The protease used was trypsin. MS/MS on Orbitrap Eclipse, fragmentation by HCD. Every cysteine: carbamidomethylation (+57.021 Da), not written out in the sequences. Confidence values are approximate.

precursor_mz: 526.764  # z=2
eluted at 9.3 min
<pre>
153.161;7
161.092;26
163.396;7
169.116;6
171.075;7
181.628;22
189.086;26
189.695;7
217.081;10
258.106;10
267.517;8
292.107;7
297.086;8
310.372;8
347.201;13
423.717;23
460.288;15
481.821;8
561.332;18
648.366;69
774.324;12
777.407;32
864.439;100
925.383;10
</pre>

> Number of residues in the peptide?
10 residues.

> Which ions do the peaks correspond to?
161.092 a2+
171.075 b2-H2O+
189.086 b2+
217.081 int(SE)
258.106 b3-H2O+
347.201 y3+
423.717 y8-H2O++
460.288 y4+
561.332 y5+
648.366 y6+
777.407 y7+
864.439 y8+

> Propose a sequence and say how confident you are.
TSSESTLTAR
Conf.: 99%